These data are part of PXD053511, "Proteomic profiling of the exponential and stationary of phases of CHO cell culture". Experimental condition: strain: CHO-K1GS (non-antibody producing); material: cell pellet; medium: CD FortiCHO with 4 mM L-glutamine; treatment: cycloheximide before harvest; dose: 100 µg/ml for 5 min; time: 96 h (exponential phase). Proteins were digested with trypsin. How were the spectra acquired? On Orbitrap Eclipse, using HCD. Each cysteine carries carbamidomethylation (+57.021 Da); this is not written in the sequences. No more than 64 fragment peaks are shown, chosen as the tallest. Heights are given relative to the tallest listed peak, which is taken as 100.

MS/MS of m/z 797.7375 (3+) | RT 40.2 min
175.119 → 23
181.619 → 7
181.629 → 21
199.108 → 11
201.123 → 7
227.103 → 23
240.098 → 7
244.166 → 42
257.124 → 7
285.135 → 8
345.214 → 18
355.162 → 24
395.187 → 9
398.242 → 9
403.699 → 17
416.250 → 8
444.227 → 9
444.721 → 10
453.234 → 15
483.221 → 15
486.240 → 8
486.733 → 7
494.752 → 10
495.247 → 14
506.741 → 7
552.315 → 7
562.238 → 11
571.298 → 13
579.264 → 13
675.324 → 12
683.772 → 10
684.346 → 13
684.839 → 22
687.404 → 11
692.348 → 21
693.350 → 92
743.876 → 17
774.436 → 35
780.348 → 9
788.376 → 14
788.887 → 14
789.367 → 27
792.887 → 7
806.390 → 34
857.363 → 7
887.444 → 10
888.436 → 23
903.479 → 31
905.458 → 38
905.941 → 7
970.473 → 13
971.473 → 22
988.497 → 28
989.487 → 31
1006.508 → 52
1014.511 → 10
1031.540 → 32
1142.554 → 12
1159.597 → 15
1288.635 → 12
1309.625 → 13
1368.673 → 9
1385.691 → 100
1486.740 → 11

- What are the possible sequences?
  {"QHAQNLNVTPEQQESSAIATPK": 0.99}

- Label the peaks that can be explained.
  199.11 [int(TP)], 201.12 [int(VT)], 227.10 [int(PE)], 244.17 [y2], 257.12 [int(QQ)], 345.21 [y3], 355.16 [int(PEQ)], 395.19 [b7-NH3++], 398.24 [y4-H2O], 403.70 [b7++], 416.25 [y4], 444.23 [b8-H2O++], 444.72 [b8-NH3++], 453.23 [b8++], 483.22 [int(PEQQ)], 494.75 [b9-H2O++], 495.25 [b9-NH3++], 562.24 [b5-NH3], 571.30 [y11-H2O++], 579.26 [b5], 675.32 [b6-NH3], 684.35 [y13-H2O++], 684.84 [y13-NH3++], 687.40 [y7], 692.35 [b6], 693.35 [y13++], 743.88 [y14++], 774.44 [y8], 788.38 [b7-H2O], 789.37 [b7-NH3], 806.39 [b7], 887.44 [b8-H2O], 888.44 [b8-NH3], 903.48 [y9], 905.46 [b8], 988.50 [b9-H2O], 989.49 [b9-NH3], 1006.51 [b9], 1014.51 [y10-NH3], 1031.54 [y10], 1159.60 [y11], 1288.64 [y12], 1368.67 [y13-NH3], 1385.69 [y13], 1486.74 [y14]

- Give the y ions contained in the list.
  y2, y3, y4, y7, y8, y9, y10, y11, y12, y13 and y14.

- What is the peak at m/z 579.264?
  The peak at m/z 579.264 is assigned to b5, which represents the first 5 residues (QHAQN), charge 1+.

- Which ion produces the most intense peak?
  You are looking at y13 at m/z 1385.691, which corresponds to the last 13 residues (PEQQESSAIATPK), charge 1+.

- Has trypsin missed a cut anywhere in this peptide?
  It has none.